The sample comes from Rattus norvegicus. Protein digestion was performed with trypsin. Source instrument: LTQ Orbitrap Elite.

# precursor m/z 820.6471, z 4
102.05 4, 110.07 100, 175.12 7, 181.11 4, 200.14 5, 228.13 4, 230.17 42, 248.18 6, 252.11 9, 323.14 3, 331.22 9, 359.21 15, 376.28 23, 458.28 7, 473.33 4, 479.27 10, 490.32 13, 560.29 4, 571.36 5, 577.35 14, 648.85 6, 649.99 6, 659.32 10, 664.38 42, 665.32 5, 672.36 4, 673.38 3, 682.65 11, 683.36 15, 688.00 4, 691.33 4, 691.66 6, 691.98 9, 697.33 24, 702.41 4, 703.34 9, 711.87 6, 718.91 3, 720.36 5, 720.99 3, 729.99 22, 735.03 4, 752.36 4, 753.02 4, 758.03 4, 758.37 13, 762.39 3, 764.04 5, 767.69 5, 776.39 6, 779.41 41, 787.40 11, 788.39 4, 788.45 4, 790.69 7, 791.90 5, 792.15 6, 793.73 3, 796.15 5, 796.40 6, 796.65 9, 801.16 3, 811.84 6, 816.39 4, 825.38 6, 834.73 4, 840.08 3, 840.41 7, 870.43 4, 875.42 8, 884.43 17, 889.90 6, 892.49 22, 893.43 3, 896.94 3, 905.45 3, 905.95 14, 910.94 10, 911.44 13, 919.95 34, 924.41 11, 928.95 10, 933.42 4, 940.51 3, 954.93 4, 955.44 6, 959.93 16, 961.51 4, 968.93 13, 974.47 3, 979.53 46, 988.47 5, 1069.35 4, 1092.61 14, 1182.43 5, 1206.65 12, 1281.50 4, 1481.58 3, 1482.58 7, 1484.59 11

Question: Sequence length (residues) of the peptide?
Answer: Its length is 26 residues.

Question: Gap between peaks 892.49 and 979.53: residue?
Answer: The gap amounts to 87.04; the matching residue is serine (S) at residue mass 87.03.

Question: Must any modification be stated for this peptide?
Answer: Yes, the peptide carries a TMT 6/10/11-plex tag on the N-terminus, phosphorylation on S11 and a TMT 6/10/11-plex tag on K26.

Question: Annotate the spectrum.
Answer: 376.28 y1 +K(+229.16); 490.32 y2 +N; 577.35 y3 +S; 664.38 y4 +S; 779.41 y5 +D; 892.49 y6 +L; 979.53 y7 +S; 1092.61 y8 +L; 1206.65 y9 +N; 672.36 y10^2 +H; 359.21 b1 +(+229.16)-E; 560.29 b3 +NS; 673.38 b4 +L; 479.27 b6^2 +QR; 648.85 b10^2; 825.38 b13^2 +S(+79.97)GE; 889.90 b14^2 +E; 933.42 b15^2 +S; 968.93 b16^2 +A; 691.98 b17^3 +H; 729.99 b18^3 +N; 767.69 b19^3 +L; 961.51 y7-H2O; 940.51 b6-NH3; 683.36 b11-H3PO4^2; 711.87 b12-H3PO4^2; 776.39 b13-H3PO4^2; 884.43 b15-H3PO4^2; 924.41 b15-H2O^2; 919.95 b16-H3PO4^2; 959.93 b16-H2O^2; 988.47 b17-H3PO4^2; 331.22 a1; 796.15 p-H3PO4^4; 816.39 p-NH3^4; 200.14 int. NL-CO; 228.13 int. NL; 252.11 int. HN; 323.14 int. AHN; 102.05 imm E; 110.07 imm H; 230.17 whole tag; 796.40 p-H3PO4^4 13C; 796.65 p-H3PO4^4 13C2

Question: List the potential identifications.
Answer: (+229.16)-ENSLQRPAGNS(+79.97)GEESAHNLSLDSSNK(+229.16)
Confidence: near certain, 99%

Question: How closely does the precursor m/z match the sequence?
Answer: Expected m/z 820.6465; deviation +0.7 ppm.